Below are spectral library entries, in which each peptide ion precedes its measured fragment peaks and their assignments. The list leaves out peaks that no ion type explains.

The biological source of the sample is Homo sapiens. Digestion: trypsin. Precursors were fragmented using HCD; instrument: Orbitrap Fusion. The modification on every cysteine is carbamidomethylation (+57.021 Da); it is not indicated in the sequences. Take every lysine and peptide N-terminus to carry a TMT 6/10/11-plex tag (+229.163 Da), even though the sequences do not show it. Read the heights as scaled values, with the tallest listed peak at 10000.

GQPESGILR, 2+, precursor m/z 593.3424
158.092  1060 <y1-NH3>
175.118  7294 <y1>
230.170  10000 <whole tag>
271.176  1077 <y2-NH3>
287.190  1717 <b1>
387.254  1752 <a2>
415.248  3000 <b2>
545.341  1877 <y5>
584.331  1290 <precursor-H2O++>
584.824  727 <precursor-NH3++>
641.339  1090 <b4>
771.433  3130 <y7>
785.397  3416 <b6>
898.484  1875 <b7>
1011.553  972 <b8>
Assignment confidence: secure, 99%

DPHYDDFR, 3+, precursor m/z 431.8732
120.080  1467 <imm(F)>
136.075  2174 <imm(Y)>
158.092  1182 <y1-NH3>
175.118  3716 <y1>
207.124  1519 <int PH-CO>
230.170  7520 <whole tag>
235.119  2230 <int PH>
305.158  902 <y2-NH3>
322.187  7695 <y2>
345.196  10000 <b1>
426.683  1096 <y6++>
437.215  989 <y3>
442.248  1641 <b2>
531.182  624 <int HYDD>
552.234  874 <y4>
715.303  3210 <y5>
852.361  689 <y6>
Assignment confidence: secure, 99%

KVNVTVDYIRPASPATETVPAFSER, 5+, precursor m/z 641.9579
120.080  1127 <imm(F)>
136.075  979 <imm(Y)>
141.102  1305 <int PA-CO>
169.096  1907 <int PA>
175.118  1858 <y1>
230.170  1577 <whole tag>
353.678  2351 <y6++>
400.771  990 <b3++>
500.832  1272 <b5++>
538.261  1501 <y4>
607.877  1666 <b7++>
609.297  2170 <y5>
634.711  2651 <b13+++>
690.741  3601 <b15+++>
706.350  10000 <y6>
724.423  1680 <b16+++>
767.432  1420 <b17+++>
1035.601  728 <b15++>
Assignment confidence: secure, 99%

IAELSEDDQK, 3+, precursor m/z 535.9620
189.087  924 <int SE-CO>
199.071  990 <int SE-H2O>
217.080  1060 <int SE>
230.170  5073 <whole tag>
244.157  828 <y2-NH3++>
315.258  606 <a1>
332.107  441 <int SED>
343.253  1940 <b1>
376.274  5776 <y1>
414.291  2386 <b2>
487.306  2993 <y2-NH3>
504.334  2798 <y2>
515.339  1271 <a3>
543.332  10000 <b3>
619.358  1908 <y3>
628.421  694 <a4>
656.415  3113 <b4>
725.440  1949 <b5-H2O>
734.387  1650 <y4>
743.446  1619 <b5>
Assignment confidence: secure, 99%